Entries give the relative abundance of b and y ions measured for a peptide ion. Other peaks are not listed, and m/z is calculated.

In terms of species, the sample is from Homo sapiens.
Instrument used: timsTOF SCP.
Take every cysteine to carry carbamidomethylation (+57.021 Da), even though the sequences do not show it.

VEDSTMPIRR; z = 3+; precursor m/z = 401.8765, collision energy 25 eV
<pre>
  {387.226, 42} = y6++
  {430.742, 24} = y7++
  {431.177, 21} = b4+
  {444.304, 16} = y3+
  {488.256, 100} = y8++
  {541.357, 43} = y4+
  {552.777, 31} = y9++
  {672.397, 14} = y5+
</pre>

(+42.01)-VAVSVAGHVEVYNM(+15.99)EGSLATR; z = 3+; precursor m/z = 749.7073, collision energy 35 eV
<pre>
  {579.266, 34} = y10++
  {684.351, 61} = b13++
  {693.322, 53} = y12++
  {742.856, 51} = y13++
  {763.410, 100} = b8+
  {811.386, 15} = y14++
  {822.390, 69} = b15++
  {862.478, 34} = b9+
  {994.462, 9} = y9+
  {1090.589, 30} = b11+
</pre>

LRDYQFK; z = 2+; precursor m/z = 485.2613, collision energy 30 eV
<pre>
  {385.219, 100} = b3+
  {548.283, 83} = b4+
  {585.303, 95} = y4+
  {676.341, 93} = b5+
  {700.330, 74} = y5+
  {823.410, 68} = b6+
  {856.431, 83} = y6+
</pre>

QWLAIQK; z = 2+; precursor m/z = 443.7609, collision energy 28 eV
<pre>
  {275.171, 28} = y2+
  {315.145, 48} = b2+
  {388.255, 53} = y3+
  {428.229, 30} = b3+
  {459.293, 100} = y4+
  {499.266, 51} = b4+
  {572.377, 53} = y5+
  {612.350, 25} = b5+
  {758.456, 9} = y6+
</pre>

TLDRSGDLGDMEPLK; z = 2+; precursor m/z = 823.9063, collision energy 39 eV
<pre>
  {357.250, 64} = y3+
  {617.333, 34} = y5+
  {745.348, 93} = b7+
  {902.465, 96} = y8+
  {1017.492, 78} = y9+
  {1030.480, 100} = b10+
  {1500.700, 58} = b14+
</pre>